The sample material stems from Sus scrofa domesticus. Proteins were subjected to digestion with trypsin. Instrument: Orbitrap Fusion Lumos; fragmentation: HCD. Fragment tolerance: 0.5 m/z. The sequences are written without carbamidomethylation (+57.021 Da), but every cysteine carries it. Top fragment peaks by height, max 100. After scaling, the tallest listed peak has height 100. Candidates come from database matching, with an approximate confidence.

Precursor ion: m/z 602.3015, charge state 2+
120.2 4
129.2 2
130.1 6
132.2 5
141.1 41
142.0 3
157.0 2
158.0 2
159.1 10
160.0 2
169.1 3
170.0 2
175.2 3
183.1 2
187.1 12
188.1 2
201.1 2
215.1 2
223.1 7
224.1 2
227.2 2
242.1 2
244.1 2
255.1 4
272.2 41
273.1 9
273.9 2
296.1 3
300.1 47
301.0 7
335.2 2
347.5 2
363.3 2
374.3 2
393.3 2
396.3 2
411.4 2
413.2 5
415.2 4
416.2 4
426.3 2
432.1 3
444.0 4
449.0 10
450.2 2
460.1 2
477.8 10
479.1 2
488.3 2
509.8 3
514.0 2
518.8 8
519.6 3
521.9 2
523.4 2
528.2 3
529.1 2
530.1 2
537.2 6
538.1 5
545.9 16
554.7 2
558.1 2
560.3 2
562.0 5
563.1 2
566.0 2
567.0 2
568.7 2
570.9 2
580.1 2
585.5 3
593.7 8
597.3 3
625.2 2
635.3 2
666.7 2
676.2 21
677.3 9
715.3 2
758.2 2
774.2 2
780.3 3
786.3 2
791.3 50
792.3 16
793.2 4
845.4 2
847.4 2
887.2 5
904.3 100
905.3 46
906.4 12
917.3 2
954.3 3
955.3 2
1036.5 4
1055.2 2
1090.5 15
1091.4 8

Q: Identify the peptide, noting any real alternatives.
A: IWLDNLNCR (0.99)

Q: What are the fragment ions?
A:
y7	904.3
y6	791.3
b2	300.1
y7 13C	905.3
a2	272.2
y5	676.2
y8++	545.9
y6 13C	792.3
y8	1090.5
immonium W	159.1
y3	449.0
y5 13C	677.3
y8 13C	1091.4
b3	413.2
y1	175.2
b4	528.2
y3-NH3	432.1
y1-H2O	157.0
y3 13C	450.2